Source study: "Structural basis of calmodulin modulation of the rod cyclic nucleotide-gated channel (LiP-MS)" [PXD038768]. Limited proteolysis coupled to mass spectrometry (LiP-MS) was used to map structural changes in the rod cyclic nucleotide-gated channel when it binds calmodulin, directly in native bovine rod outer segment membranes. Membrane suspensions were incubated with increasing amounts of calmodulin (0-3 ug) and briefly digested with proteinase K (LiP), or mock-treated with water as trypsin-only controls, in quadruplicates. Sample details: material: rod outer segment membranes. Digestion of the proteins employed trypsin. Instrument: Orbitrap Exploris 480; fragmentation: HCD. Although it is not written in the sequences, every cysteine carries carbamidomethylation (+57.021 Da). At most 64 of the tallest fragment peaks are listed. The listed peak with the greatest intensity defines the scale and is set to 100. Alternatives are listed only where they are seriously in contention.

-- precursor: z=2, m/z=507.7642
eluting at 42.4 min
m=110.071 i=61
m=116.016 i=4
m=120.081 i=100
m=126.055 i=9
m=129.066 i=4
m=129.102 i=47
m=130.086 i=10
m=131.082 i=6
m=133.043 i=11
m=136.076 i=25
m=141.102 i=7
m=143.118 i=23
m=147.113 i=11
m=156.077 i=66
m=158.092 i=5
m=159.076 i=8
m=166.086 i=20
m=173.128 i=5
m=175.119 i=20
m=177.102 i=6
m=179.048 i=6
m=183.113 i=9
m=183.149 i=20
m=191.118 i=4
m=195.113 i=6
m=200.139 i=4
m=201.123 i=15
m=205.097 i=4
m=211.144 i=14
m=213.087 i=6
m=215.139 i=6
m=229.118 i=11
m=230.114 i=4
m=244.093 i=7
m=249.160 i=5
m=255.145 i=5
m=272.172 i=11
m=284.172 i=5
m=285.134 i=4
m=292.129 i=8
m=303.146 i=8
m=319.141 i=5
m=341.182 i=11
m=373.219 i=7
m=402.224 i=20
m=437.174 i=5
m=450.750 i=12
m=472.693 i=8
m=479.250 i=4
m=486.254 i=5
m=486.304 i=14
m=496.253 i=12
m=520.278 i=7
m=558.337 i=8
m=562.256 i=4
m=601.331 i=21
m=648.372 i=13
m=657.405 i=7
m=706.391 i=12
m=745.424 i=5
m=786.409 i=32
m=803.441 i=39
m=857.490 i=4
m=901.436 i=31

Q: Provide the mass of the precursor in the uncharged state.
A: The neutral mass is 1013.514 Da, from (m/z − 1.00728) × 2.

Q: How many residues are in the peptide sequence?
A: 9 residues long.

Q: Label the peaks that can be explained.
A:
175.119 y1+
272.172 y2+
373.219 y3+
486.304 y4+
601.331 y5+
786.409 y7+
901.436 y8+
229.118 b2+
158.092 y1-NH3+
255.145 y2-NH3+
201.123 a2+

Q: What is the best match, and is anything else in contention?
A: LDGQDLTPR [very strong]

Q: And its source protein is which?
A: Protein FAM234A (FAM234A, Q2HJE5), residues 353 to 361.

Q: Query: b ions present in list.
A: b2.